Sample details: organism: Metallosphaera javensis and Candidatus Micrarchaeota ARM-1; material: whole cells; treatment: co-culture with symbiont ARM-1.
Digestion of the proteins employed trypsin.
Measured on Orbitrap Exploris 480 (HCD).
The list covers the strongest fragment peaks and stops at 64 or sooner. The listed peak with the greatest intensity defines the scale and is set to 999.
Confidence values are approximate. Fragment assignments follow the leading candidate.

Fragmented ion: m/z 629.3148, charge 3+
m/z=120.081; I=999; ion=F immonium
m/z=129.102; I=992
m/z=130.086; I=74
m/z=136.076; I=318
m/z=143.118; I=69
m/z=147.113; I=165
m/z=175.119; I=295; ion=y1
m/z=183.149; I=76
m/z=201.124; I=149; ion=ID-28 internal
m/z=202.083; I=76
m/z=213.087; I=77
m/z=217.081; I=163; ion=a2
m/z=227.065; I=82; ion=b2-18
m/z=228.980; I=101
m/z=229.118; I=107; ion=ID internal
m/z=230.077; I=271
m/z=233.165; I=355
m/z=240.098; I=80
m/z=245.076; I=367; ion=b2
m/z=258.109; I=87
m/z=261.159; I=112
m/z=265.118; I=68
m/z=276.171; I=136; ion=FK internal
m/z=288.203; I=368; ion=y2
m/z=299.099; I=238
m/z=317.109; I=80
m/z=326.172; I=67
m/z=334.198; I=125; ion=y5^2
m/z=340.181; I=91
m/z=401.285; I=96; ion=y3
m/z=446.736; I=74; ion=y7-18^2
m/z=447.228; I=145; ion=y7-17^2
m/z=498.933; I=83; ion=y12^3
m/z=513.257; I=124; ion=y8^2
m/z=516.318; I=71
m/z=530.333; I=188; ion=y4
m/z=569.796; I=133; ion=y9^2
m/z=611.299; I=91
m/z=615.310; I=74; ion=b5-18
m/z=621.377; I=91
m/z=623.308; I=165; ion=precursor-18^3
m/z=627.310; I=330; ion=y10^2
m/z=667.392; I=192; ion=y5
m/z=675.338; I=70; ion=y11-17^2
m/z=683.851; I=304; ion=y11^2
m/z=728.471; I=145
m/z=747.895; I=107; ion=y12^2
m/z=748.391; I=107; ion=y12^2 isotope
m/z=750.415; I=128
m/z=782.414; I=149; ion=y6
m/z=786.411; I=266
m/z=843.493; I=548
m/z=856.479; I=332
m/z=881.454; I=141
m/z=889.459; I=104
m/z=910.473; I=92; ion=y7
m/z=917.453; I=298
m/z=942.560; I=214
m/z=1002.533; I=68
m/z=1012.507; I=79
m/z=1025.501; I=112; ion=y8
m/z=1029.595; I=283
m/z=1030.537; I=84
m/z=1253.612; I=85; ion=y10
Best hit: EDFKIDLDQDHELLR [0.99]
Mods: none; Elemental formula: C82H128N22O29; Calculated mass: 1884.9218 Da; Mass error: +0.4 ppm; Share of listed intensity explained: 46%; Cleavages seen: 13 of 14; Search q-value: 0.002; Termini: one end was not made by the enzyme